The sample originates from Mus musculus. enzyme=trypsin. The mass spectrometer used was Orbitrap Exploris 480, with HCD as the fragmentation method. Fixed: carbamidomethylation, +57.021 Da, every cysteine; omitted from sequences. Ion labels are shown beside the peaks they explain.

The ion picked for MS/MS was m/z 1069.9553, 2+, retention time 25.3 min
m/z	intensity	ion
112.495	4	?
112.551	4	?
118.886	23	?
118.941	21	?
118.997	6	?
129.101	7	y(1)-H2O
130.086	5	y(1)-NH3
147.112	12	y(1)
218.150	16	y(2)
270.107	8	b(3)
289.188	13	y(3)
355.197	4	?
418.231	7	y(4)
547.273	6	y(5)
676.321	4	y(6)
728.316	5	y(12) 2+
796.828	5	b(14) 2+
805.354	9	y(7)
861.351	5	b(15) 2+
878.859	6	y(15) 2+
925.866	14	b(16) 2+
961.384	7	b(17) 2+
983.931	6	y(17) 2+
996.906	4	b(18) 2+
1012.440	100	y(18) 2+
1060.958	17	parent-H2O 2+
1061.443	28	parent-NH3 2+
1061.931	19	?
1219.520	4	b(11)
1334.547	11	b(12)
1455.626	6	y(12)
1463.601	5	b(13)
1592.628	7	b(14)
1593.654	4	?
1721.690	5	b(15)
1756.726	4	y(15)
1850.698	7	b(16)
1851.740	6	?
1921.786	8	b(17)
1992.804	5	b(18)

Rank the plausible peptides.
DGPLGEDSERYDEEEEAAK
Chance of being right: 99%

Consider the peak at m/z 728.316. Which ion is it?
The signal at m/z 728.316 is annotated y(12) 2+: the last 12 residues (SERYDEEEEAAK), charge 2+.

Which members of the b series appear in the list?
b3, b11, b12, b13, b14, b15, b16, b17 and b18.